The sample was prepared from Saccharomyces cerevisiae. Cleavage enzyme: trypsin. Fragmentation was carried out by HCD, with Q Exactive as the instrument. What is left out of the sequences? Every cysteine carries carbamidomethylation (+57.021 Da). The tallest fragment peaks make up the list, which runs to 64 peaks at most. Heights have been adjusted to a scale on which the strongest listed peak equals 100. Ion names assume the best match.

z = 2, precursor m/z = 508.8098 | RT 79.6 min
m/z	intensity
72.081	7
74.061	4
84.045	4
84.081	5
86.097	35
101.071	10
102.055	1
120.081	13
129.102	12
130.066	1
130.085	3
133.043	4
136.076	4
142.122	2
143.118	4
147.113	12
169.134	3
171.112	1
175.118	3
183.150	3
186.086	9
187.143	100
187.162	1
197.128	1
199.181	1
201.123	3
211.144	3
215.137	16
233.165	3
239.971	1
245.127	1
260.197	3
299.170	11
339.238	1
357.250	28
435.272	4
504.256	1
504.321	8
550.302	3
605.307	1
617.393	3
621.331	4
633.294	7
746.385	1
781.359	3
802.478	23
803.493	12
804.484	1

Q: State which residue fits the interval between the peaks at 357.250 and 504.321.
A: The spacing comes out at 147.071. That corresponds to phenylalanine (F), residue mass 147.068.

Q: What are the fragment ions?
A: 74.06 -> a1; 84.05 -> immonium Q-NH3; 84.08 -> immonium K-NH3; 86.10 -> immonium L/I; 101.07 -> immonium Q; 120.08 -> immonium F; 129.10 -> y1-H2O; 130.09 -> y1-NH3; 143.12 -> internal LG-CO; 147.11 -> y1; 171.11 -> internal LG; 183.15 -> internal PI-CO; 186.09 -> internal GQ; 187.14 -> a2; 197.13 -> b2-H2O; 211.14 -> internal PI; 215.14 -> b2; 245.13 -> internal FP; 260.20 -> y2; 299.17 -> internal LGQ; 339.24 -> y3-H2O; 357.25 -> y3; 504.32 -> y4; 617.39 -> y5; 802.48 -> y7

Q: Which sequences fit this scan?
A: TLGQIFPIK [99%]

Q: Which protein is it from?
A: Autophagy-related protein 18 (ATG18, P43601), residues 393 to 401.

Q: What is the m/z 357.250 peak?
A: At m/z 357.250 the ion is y3, which denotes the last 3 residues (PIK), charge 1+.

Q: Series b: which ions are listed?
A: b2.